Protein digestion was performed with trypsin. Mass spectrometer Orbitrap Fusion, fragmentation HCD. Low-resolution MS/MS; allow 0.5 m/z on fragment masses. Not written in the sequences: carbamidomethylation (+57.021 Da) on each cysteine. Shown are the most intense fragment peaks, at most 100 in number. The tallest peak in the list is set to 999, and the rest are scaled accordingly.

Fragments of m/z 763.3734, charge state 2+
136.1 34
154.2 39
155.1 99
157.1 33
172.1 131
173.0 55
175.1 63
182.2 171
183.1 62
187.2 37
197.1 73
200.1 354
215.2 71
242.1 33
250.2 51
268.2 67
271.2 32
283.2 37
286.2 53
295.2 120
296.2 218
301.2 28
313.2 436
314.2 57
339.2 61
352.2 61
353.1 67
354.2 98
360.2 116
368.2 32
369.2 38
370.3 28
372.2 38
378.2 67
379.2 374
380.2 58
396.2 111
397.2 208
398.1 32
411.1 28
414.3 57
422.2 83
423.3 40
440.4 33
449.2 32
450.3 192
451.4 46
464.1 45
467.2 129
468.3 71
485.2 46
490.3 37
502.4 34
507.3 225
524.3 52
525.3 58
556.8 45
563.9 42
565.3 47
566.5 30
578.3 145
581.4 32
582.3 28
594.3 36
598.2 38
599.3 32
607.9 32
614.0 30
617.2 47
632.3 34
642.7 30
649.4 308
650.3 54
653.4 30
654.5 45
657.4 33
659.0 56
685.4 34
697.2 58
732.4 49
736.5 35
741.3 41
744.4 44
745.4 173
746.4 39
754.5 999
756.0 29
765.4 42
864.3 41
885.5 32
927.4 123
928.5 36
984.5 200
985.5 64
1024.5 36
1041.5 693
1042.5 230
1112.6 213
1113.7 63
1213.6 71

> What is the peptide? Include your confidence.
QALTAGGYDAAFGGAR (0.99)

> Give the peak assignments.
parent-H2O(2+) 754.5
y11 1041.5
b3 313.2
b2 200.1
y7 649.4
y11+i 1042.5
y5 507.3
b3-NH3 296.2
y12 1112.6
b4-NH3 397.2
y10 984.5
b8-NH3 745.4
b2-H2O 182.2
y6 578.3
a2 172.1
b5-H2O 467.2
y9 927.4
b3-H2O 295.2
y4 360.2
b4-H2O 396.2
y13 1213.6
y10+i 985.5
y12+i 1113.7
y1 175.1
b6-NH3 525.3
b4 414.3
y7+i 650.3
y3-NH3 286.2
b6-H2O 524.3
b5 485.2
b8-H2O 744.4
y5-NH3 490.3
y11-NH3 1024.5
y9+i 928.5
imm. Y 136.1
b7-H2O 581.4
b4-NH3+i 398.1

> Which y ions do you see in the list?
y1, y4, y5, y6, y7, y9, y10, y11, y12 and y13.

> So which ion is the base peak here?
What appears at m/z 754.5 is parent-H2O(2+), namely the whole peptide after loss of water.

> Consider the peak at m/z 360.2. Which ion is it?
That's y4 at m/z 360.2, in other words the last 4 residues (GGAR), charge 1+.